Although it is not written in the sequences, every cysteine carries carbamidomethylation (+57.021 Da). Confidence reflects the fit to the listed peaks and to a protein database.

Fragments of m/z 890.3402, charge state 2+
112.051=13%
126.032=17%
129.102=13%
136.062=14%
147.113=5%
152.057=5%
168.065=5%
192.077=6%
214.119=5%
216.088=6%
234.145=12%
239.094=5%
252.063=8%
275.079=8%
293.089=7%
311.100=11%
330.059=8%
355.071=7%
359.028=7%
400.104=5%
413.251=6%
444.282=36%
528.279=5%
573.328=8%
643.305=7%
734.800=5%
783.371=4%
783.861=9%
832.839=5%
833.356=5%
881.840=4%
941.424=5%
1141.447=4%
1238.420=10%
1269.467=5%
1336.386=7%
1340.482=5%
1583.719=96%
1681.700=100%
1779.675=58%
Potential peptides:
- VNKADDS[Phospho]S[Phospho]DDEPLSK: 0.99
Modified residues: phosphorylation on S7 and phosphorylation on S8; Monoisotopic mass: 1778.6649 Da; Explained intensity: 32%; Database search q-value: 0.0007; Taxon: Exaiptasia diaphana
Assigned peaks:
112.051=13% unassigned
126.032=17% unassigned
129.102=13% y1-H2O
136.062=14% unassigned
147.113=5% y1
152.057=5% unassigned
168.065=5% unassigned
192.077=6% unassigned
214.119=5% b2
216.088=6% unassigned
234.145=12% y2
239.094=5% unassigned
252.063=8% unassigned
275.079=8% unassigned
293.089=7% unassigned
311.100=11% unassigned
330.059=8% unassigned
355.071=7% unassigned
359.028=7% unassigned
400.104=5% unassigned
413.251=6% b4
444.282=36% y4
528.279=5% b5
573.328=8% y5
643.305=7% b6
734.800=5% y13-H3PO4++
783.371=4% unassigned
783.861=9% unassigned
832.839=5% unassigned
833.356=5% unassigned
881.840=4% unassigned
941.424=5% unassigned
1141.447=4% unassigned
1238.420=10% b11-H3PO4
1269.467=5% unassigned
1336.386=7% unassigned
1340.482=5% y12-H3PO4
1583.719=96% unassigned
1681.700=100% unassigned
1779.675=58% parent

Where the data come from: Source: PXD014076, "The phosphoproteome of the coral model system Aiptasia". Species: Exaiptasia diaphana. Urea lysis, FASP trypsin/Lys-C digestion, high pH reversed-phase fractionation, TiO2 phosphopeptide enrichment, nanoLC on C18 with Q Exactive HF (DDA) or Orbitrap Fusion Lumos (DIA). Conditions of this sample: material: whole anemones; extract: TiO2 phosphopeptide enrichment after high pH fractionation. Cleavage enzyme: trypsin. Where isotope peaks gave a fragment's charge, it was converted to its singly charged m/z.